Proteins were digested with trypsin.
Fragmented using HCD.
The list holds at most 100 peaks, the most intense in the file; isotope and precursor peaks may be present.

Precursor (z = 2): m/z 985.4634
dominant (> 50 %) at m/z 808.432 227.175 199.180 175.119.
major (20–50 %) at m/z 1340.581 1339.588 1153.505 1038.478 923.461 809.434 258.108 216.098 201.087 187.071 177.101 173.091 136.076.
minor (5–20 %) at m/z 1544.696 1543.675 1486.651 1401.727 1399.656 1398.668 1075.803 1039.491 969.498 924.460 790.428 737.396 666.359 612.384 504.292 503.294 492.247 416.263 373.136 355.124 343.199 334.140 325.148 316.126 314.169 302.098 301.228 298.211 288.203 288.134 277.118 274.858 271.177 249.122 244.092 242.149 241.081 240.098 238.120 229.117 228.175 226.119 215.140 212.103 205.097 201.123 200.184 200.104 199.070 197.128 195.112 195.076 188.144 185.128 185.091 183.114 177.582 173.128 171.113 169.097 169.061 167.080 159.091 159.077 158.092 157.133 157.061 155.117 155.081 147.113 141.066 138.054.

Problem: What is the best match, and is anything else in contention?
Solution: LIAEGFGEDDDAAYSQLR (secure)

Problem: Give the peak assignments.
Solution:
Imm-Y	136.076
int(IA-CO)	157.133
y1-NH3	158.092
int(EG-CO)	159.077
int(EG-H2O)	169.061
int(AE-CO)	173.091
y1	175.119
int(GF-CO)	177.101
int(IA)	185.128
int(EG)	187.071
a2	199.180
a2 13C	200.184
int(AE)	201.087
int(GF)	205.097
int(SQ)	216.098
b2	227.175
int(AEG-H2O)	240.098
int(QL)	242.149
int(AEG)	258.108
y2-NH3	271.177
y2	288.203
b3	298.211
int(GED)	302.098
int(IAE)	314.169
int(EGF)	334.140
int(DDAA)	373.136
y3	416.263
int(YSQL)	492.247
y4	503.294
y4 13C	504.292
y5	666.359
y6	737.396
y7-H2O	790.428
y7	808.432
y7 13C	809.434
y8	923.461
y8 13C	924.460
y9	1038.478
y10	1153.505
y12	1339.588
y12 13C	1340.581
y13	1486.651
y14	1543.675